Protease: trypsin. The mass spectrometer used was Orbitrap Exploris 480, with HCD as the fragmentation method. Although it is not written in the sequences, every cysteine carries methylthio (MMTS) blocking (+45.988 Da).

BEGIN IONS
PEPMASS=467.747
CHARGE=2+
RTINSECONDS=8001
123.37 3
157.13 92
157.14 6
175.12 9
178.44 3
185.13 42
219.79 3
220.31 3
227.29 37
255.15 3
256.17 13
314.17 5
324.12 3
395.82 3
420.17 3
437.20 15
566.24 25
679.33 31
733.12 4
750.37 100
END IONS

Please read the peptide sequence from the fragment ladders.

The precursor sits at m/z 467.747 with charge 2+, so the neutral mass is 933.479 Da.

y series read C-terminus first; origin at water plus a proton (19.018):
y1 175.12: +156.10 = R
y2 324.12: +149.00 = C(+45.99)
y3 437.20: +113.08 = L/I
y4 566.24: +129.04 = E
y5 679.33: +113.09 = L/I
y6 750.37: +71.04 = A
Beyond the last y ion, up to the whole peptide (MH+): 184.12 = a gap consistent with A + L/I

b ions read from the N-terminal end; the starting point is a proton (1.007):
b2 185.13: +184.12 = a gap consistent with A + L/I
b3 256.17: +71.04 = A

What the steps support is [184.12 Da]ALELCR; they leave the rest open. Read L as L or I.

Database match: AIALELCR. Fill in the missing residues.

AI accounts for the 184.12 gap (calc. 184.121).
Its calculated mass is 933.478 Da, and the precursor gives 933.479.

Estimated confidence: very high
Peak identities: y_1 = 175.12 | y_2 = 324.12 | y_3 = 437.20 | y_4 = 566.24 | y_5 = 679.33 | y_6 = 750.37 | b_2 = 185.13 | b_3 = 256.17 | y_3-17 = 420.17 | a_2 = 157.13 | internal-ALE = 314.17